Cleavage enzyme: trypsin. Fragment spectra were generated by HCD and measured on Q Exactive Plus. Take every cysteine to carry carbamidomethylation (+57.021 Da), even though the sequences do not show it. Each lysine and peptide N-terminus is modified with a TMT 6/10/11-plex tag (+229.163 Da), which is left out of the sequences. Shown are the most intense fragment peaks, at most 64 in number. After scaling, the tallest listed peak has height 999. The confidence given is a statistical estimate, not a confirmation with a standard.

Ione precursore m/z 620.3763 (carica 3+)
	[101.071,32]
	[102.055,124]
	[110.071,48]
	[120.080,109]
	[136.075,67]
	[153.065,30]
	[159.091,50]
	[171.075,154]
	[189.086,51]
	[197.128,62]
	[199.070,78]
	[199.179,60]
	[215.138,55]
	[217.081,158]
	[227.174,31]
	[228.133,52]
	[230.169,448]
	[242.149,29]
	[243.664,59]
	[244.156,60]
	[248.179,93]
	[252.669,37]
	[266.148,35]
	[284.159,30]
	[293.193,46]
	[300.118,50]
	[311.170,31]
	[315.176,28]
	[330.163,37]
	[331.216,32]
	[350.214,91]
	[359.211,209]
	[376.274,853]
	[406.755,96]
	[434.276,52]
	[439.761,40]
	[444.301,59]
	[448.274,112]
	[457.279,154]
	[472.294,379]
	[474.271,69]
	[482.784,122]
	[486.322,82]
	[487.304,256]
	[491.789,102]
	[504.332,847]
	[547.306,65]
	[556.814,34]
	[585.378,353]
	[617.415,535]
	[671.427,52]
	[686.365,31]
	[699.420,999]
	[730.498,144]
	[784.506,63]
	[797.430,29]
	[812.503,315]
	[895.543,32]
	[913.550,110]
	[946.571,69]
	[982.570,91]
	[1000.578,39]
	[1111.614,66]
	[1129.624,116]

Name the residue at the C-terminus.
Lysine, symbol K.

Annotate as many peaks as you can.
376.27 = y1, 504.33 = y2, 252.67 = y2++, 617.42 = y3, 730.50 = y4, 946.57 = y6, 359.21 = b1, 472.29 = b2, 585.38 = b3, 699.42 = b4, 812.50 = b5, 913.55 = b6, 1000.58 = b7, 1129.62 = b8, 486.32 = y2-H2O, 487.30 = y2-NH3, 244.16 = y2-NH3++, 895.54 = b6-H2O, 982.57 = b7-H2O, 1111.61 = b8-H2O, 331.22 = a1, 444.30 = a2, 671.43 = a4, 784.51 = a5, 171.08 = internal TS-H2O, 189.09 = internal TS, 197.13 = internal LT-H2O, 199.07 = internal SE-H2O, 199.18 = internal IL-CO, 215.14 = internal LT, 217.08 = internal SE, 227.17 = internal IL, 228.13 = internal LN, 242.15 = internal LQ, 330.16 = internal SEL, 101.07 = Q immonium, 102.06 = E immonium, 230.17 = cleaved tag

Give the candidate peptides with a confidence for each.
EILNLTSELLQK
Match confidence: 0.99
Close rivals: none found

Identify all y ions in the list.
y1, y2, y3, y4 and y6.

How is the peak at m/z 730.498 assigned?
Ion y4 is the peak at m/z 730.498: the last 4 residues (LLQK), charge 1+.